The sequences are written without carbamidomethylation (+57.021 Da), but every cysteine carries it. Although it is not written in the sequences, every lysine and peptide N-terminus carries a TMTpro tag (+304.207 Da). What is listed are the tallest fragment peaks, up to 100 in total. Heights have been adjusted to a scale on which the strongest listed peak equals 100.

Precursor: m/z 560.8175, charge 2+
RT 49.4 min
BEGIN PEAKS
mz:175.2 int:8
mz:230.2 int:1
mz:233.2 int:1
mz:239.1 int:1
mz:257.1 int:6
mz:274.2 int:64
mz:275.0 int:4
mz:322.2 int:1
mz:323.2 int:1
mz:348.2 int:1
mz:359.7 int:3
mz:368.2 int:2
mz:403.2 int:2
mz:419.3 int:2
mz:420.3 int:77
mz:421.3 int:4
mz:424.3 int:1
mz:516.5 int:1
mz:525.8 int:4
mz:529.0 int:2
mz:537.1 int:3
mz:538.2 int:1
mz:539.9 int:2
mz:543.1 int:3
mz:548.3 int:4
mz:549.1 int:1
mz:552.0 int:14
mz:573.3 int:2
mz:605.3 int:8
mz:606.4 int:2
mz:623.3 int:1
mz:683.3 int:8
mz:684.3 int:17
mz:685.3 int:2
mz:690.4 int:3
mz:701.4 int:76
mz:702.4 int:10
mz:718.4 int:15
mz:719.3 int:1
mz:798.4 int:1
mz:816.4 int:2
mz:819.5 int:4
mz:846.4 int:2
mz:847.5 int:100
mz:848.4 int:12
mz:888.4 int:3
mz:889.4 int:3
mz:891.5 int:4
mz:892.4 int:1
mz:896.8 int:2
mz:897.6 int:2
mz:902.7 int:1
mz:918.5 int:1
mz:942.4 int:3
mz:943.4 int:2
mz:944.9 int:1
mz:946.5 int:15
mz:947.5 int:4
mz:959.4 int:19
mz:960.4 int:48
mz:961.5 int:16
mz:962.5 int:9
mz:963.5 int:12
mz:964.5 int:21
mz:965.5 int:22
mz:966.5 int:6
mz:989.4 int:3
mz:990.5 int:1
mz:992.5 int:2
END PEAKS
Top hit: NEGIEVR (confident, 99%)
Elemental formula: C41[13C]7H82N12[15N]2O16 | Calculated monoisotopic mass: 1119.6209 Da | Intensity explained: 54% | Backbone bonds with an ion: 6 of 6 | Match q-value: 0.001 | Neutral mass: 1119.620 Da
Identified fragments: 175.2 -> y1; 257.1 -> y2-NH3; 274.2 -> y2; 403.2 -> y3; 548.3 -> b2; 549.1 -> b2 isotope; 552.0 -> precursor-H2O++; 573.3 -> y5; 605.3 -> b3; 606.4 -> b3 isotope; 684.3 -> y6-H2O; 690.4 -> a4; 701.4 -> b4-NH3; 702.4 -> y6; 718.4 -> b4; 719.3 -> b4 isotope; 819.5 -> a5; 847.5 -> b5; 848.4 -> b5 isotope; 946.5 -> b6; 947.5 -> b6 isotope

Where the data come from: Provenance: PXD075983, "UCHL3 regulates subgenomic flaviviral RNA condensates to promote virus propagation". Sample species: Homo sapiens. Conditions of this sample: strain: HEK293; material: streptavidin pulldown of cell lysate; extract: biotinylated proteins (BASU proximity labelling, streptavidin enrichment); mixed conditions: ZIKV sfRNA-BoxB or control RNA motif, Zika virus or mock infection. Protease for the digest: trypsin. These are CID spectra acquired on Q Exactive HF. Expect fragment mass errors of up to 0.5 m/z.